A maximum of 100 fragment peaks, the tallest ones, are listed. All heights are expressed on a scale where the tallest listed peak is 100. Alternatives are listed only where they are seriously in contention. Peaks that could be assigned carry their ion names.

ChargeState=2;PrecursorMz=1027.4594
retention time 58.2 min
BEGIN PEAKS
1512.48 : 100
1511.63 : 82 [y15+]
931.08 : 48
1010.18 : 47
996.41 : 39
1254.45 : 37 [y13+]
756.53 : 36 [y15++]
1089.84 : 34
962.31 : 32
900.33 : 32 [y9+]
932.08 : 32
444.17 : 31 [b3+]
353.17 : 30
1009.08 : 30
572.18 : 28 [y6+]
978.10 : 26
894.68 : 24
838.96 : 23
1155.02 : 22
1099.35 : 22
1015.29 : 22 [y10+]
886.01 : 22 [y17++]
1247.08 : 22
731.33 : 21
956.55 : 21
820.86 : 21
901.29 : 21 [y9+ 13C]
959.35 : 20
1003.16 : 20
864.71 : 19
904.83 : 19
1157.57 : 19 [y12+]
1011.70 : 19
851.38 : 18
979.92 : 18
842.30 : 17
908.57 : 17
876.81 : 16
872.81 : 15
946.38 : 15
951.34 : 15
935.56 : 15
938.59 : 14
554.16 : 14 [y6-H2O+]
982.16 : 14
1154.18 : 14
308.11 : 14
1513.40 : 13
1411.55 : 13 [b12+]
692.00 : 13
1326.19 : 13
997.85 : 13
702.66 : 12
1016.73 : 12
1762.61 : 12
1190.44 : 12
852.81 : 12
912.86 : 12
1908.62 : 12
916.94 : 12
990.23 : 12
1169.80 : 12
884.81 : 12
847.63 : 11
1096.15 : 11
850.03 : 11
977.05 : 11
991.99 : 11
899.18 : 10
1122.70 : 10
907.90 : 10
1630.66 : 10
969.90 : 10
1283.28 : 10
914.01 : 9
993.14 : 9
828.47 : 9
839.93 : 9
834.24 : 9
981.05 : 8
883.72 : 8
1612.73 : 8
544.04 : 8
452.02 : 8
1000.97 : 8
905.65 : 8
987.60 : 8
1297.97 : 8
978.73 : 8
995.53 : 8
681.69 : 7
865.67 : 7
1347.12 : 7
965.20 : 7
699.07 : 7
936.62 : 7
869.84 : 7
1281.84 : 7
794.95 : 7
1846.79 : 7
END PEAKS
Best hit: (cam)-PEC(cam)VPC(cam)PAADPC(cam)APSAGIK, probability 75%

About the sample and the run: Derived from Pieris rapae rapae. Conditions of this sample: health: wild-caught adult male. Digestion of the proteins employed trypsin. Acquisition: CID on Orbitrap Fusion Lumos. Fragments were measured at unit resolution, so match them within 0.5 m/z.